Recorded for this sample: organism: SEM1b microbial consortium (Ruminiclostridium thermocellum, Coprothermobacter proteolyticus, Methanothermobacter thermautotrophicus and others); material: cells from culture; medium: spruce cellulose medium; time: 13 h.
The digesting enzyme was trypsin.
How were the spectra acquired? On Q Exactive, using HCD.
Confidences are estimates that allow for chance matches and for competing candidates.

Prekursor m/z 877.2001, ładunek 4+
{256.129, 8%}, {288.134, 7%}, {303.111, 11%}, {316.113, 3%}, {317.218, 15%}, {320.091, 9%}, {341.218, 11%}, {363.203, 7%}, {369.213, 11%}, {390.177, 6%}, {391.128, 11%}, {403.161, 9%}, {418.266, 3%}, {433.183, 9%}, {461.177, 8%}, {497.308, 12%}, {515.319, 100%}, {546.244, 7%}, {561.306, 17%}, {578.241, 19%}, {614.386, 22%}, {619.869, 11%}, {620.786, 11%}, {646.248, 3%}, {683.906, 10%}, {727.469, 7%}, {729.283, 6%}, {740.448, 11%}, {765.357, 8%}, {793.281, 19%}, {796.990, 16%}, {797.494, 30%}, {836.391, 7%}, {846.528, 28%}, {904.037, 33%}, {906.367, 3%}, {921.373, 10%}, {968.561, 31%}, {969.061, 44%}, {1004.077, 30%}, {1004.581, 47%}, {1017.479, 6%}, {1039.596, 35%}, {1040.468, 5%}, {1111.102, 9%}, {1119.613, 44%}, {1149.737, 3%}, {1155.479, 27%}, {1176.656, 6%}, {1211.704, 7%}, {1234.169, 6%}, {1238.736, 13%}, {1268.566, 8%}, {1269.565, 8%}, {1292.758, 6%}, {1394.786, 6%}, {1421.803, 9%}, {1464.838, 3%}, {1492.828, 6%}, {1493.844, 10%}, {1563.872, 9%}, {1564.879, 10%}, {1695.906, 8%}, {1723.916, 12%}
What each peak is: 317.218 -> y3 +GLK, 418.266 -> y4 +T, 515.319 -> y5 +P, 614.386 -> y6 +V, 727.469 -> y7 +I, 683.906 -> y13++, 740.448 -> y14++ +I, 796.990 -> y15++ +I, 846.528 -> y16++ +V, 904.037 -> y17++ +D, 968.561 -> y18++ +E, 1004.077 -> y19++ +A, 1039.596 -> y20++ +A, 1119.613 -> y21++ +C(+57.02), 363.203 -> b3 +YAK, 765.357 -> b6 +PW(+3.99)D, 836.391 -> b7 +A, 1155.479 -> b10 +GM(+15.99)D, 578.241 -> b10++, 1268.566 -> b11 +I, 497.308 -> y5-H2O, 1111.102 -> y21-NH3++, 256.129 -> internal PTG, 288.134 -> internal PW(+3.99), 303.111 -> internal C(+57.02)AA, 316.113 -> internal AED, 320.091 -> internal GM(+15.99)D, 369.213 -> internal PTGL, 391.128 -> internal DAGM(+15.99), 403.161 -> internal PW(+3.99)D, 797.494 -> y15++ isotope, 969.061 -> y18++ isotope, 1004.581 -> y19++ isotope, 1269.565 -> b11 isotope
Possible peptides:
* YAKPW(+3.99)DAGM(+15.99)DIC(+57.02)AAEDVIIRPGETVIVPTGLK [85%]
Mods: oxidation to kynurenine on W5, oxidation on M9 and carbamidomethylation on C12
Monoisotopic mass: 3504.7633 Da
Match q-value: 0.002
Neutral mass: 3504.771 Da
Residues the ladder does not order: Y1-K3, P4-D6, G8-D10, R20-V25, G30-K32